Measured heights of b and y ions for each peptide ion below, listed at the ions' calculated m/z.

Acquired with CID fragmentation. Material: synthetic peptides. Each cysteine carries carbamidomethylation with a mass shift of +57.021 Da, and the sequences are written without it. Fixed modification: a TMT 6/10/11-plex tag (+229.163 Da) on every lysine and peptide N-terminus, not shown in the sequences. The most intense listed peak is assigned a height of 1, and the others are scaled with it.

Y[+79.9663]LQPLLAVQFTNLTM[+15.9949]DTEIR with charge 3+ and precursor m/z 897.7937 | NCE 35
| 288.2030 | 0.14 | [y2];
| 390.6815 | 0.02 | [y6^2+];
| 417.2456 | 0.16 | [y3];
| 473.1999 | 0.10 | [b1];
| 497.7473 | 0.04 | [y8^2+];
| 518.2933 | 0.18 | [y4];
| 586.2839 | 0.11 | [b2];
| 605.2926 | 0.12 | [y10^2+];
| 633.3203 | 0.33 | [y5];
| 678.8268 | 0.06 | [y11^2+];
| 714.3425 | 0.45 | [b3];
| 742.8561 | 0.37 | [y12^2+];
| 780.3557 | 0.41 | [y6];
| 811.3953 | 0.14 | [b4];
| 827.9089 | 0.12 | [y14^2+];
| 881.4033 | 1.00 | [y7];
| 884.4509 | 0.42 | [y15^2+];
| 924.4793 | 0.28 | [b5];
| 940.9930 | 0.07 | [y16^2+];
| 989.5193 | 0.04 | [y17^2+];
| 994.4874 | 0.25 | [y8];
| 1037.5634 | 0.52 | [b6];
| 1053.5486 | 0.07 | [y18^2+];
| 1108.5303 | 0.71 | [y9];
| 1110.0907 | 0.30 | [y19^2+];
| 1207.6689 | 0.59 | [b8];
| 1209.5780 | 0.33 | [y10];
| 1335.7275 | 0.23 | [b9];
| 1356.6464 | 0.18 | [y11];
| 1482.7959 | 0.08 | [b10];
| 1484.7050 | 0.14 | [y12];
| 1583.8436 | 0.05 | [b11];
| 1697.8865 | 0.03 | [b12];
| 1810.9706 | 0.04 | [b13]

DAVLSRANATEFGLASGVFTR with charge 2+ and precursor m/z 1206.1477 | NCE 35
| 416.2343 | 0.02 | [b2];
| 515.3027 | 0.02 | [b3];
| 628.3867 | 0.02 | [b4];
| 666.3569 | 0.01 | [y6];
| 737.3940 | 0.01 | [y7];
| 781.4122 | 0.02 | [b13^2+];
| 837.9543 | 0.02 | [b14^2+];
| 871.5199 | 0.02 | [b6];
| 873.4728 | 0.02 | [b15^2+];
| 907.4996 | 0.02 | [y9];
| 916.9888 | 0.01 | [b16^2+];
| 945.4996 | 0.03 | [b17^2+];
| 995.0338 | 0.02 | [b18^2+];
| 998.5342 | 0.01 | [y19^2+];
| 1034.0527 | 1.00 | [y20^2+];
| 1054.5680 | 0.11 | [y10];
| 1056.6000 | 0.02 | [b8];
| 1068.5680 | 0.02 | [b19^2+];
| 1119.0918 | 0.02 | [b20^2+];
| 1127.6371 | 0.03 | [b9];
| 1183.6106 | 0.04 | [y11];
| 1284.6583 | 0.02 | [y12];
| 1355.6954 | 0.02 | [y13];
| 1357.7273 | 0.05 | [b11];
| 1469.7383 | 0.02 | [y14];
| 1540.7754 | 0.05 | [y15]

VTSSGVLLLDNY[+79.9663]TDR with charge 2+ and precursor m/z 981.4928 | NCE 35
| 329.2386 | 0.10 | [b1];
| 391.1936 | 0.02 | [y3];
| 430.2863 | 0.08 | [b2];
| 517.3184 | 0.08 | [b3];
| 604.3503 | 0.08 | [b4];
| 634.2232 | 0.04 | [y4];
| 651.3105 | 0.02 | [y10^2+];
| 661.3718 | 0.20 | [b5];
| 748.2662 | 1.00 | [y5];
| 760.4402 | 0.36 | [b6];
| 766.8533 | 0.02 | [y13^2+];
| 817.3771 | 0.01 | [y14^2+];
| 863.2931 | 0.25 | [y6];
| 873.5243 | 0.44 | [b7];
| 986.6083 | 0.18 | [b8];
| 1089.4612 | 0.24 | [y8];
| 1099.6924 | 0.28 | [b9];
| 1202.5453 | 0.24 | [y9];
| 1214.7194 | 0.74 | [b10];
| 1301.6138 | 0.07 | [y10];
| 1328.7623 | 0.04 | [b11];
| 1358.6351 | 0.13 | [y11];
| 1445.6672 | 0.08 | [y12];
| 1532.6992 | 0.10 | [y13];
| 1571.7920 | 0.02 | [b12];
| 1633.7469 | 0.17 | [y14];
| 1787.8666 | 0.19 | [b14]

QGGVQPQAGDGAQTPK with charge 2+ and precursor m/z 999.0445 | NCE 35
| 358.2288 | 0.05 | [b1];
| 376.2757 | 0.05 | [y1];
| 415.2502 | 0.02 | [b2];
| 472.2717 | 0.08 | [b3];
| 473.3285 | 0.35 | [y2];
| 571.3401 | 0.14 | [b4];
| 574.3762 | 0.07 | [y3];
| 649.8488 | 0.01 | [y11^2+];
| 699.3987 | 0.51 | [b5];
| 702.4348 | 0.03 | [y4];
| 773.4719 | 0.03 | [y5];
| 796.4515 | 0.01 | [b6];
| 820.4337 | 0.01 | [y15^2+];
| 830.4933 | 1.00 | [y6];
| 924.5101 | 0.13 | [b7];
| 945.5203 | 0.09 | [y7];
| 1052.5686 | 0.07 | [b9];
| 1073.5789 | 0.06 | [y9];
| 1167.5956 | 0.86 | [b10];
| 1224.6171 | 0.03 | [b11];
| 1295.6542 | 0.03 | [b12];
| 1298.6902 | 0.35 | [y11];
| 1423.7128 | 0.06 | [b13];
| 1426.7488 | 0.02 | [y12];
| 1524.7604 | 0.08 | [b14];
| 1525.8171 | 0.05 | [y13];
| 1639.8601 | 0.04 | [y15]

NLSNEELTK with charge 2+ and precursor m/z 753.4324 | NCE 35
| 344.2131 | 0.61 | [b1];
| 376.2757 | 0.43 | [y1];
| 457.2972 | 0.44 | [b2];
| 477.3234 | 0.48 | [y2];
| 544.3292 | 0.28 | [b3];
| 590.4075 | 0.66 | [y3];
| 658.3721 | 0.29 | [b4];
| 719.4501 | 0.57 | [y4];
| 787.4147 | 0.53 | [b5];
| 848.4927 | 0.26 | [y5];
| 916.4573 | 0.78 | [b6];
| 962.5356 | 0.37 | [y6];
| 1029.5414 | 0.45 | [b7];
| 1049.5676 | 1.00 | [y7];
| 1130.5891 | 0.33 | [b8];
| 1162.6517 | 0.44 | [y8]

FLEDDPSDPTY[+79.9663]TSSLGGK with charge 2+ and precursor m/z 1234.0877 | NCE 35
| 376.2757 | 0.02 | [y1];
| 377.2386 | 0.03 | [b1];
| 433.2972 | 0.01 | [y2];
| 490.3227 | 0.08 | [b2];
| 603.4027 | 0.03 | [y4];
| 619.3653 | 0.07 | [b3];
| 690.4348 | 0.03 | [y5];
| 734.3922 | 0.30 | [b4];
| 777.4668 | 0.05 | [y6];
| 849.4192 | 1.00 | [b5];
| 878.5145 | 0.05 | [y7];
| 924.9088 | 0.04 | [y15^2+];
| 946.4719 | 0.01 | [b6];
| 1033.5039 | 0.05 | [b7];
| 1045.9720 | 0.02 | [y17^2+];
| 1121.5441 | 0.03 | [y8];
| 1148.5309 | 0.75 | [b8];
| 1222.5918 | 0.01 | [y9];
| 1319.6445 | 0.70 | [y10];
| 1346.6313 | 0.02 | [b10];
| 1434.6715 | 0.05 | [y11];
| 1521.7035 | 0.11 | [y12];
| 1618.7563 | 0.59 | [y13];
| 1733.7832 | 0.08 | [y14];
| 1848.8102 | 0.02 | [y15];
| 1977.8528 | 0.01 | [y16]

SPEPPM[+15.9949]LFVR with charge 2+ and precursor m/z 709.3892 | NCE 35
| 317.2022 | 0.50 | [b1];
| 543.2976 | 1.00 | [b3];
| 875.4808 | 0.67 | [y7];
| 1101.5762 | 0.50 | [y9]

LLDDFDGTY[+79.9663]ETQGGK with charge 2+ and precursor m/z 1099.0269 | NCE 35
| 343.2543 | 0.05 | [b1];
| 376.2757 | 0.13 | [y1];
| 433.2972 | 0.04 | [y2];
| 456.3383 | 0.06 | [b2];
| 490.3187 | 0.10 | [y3];
| 571.3653 | 0.31 | [b3];
| 618.3773 | 0.05 | [y4];
| 682.8003 | 0.01 | [y10^2+];
| 686.3922 | 0.46 | [b4];
| 719.4249 | 0.09 | [y5];
| 756.3345 | 0.03 | [y11^2+];
| 813.8480 | 0.02 | [y12^2+];
| 833.4606 | 0.08 | [b5];
| 848.4675 | 0.06 | [y6];
| 871.3614 | 0.02 | [y13^2+];
| 927.9034 | 0.04 | [y14^2+];
| 948.4876 | 1.00 | [b6];
| 1005.5090 | 0.06 | [b7];
| 1091.4972 | 0.01 | [y7];
| 1106.5568 | 0.02 | [b8];
| 1192.5448 | 0.04 | [y8];
| 1249.5663 | 0.80 | [y9];
| 1349.5864 | 0.02 | [b9];
| 1364.5933 | 0.06 | [y10];
| 1478.6290 | 0.04 | [b10];
| 1511.6616 | 0.22 | [y11];
| 1579.6766 | 0.01 | [b11];
| 1626.6886 | 0.15 | [y12];
| 1707.7352 | 0.03 | [b12];
| 1741.7156 | 0.04 | [y13];
| 1764.7567 | 0.01 | [b13];
| 1821.7782 | 0.04 | [b14];
| 1854.7996 | 0.03 | [y14]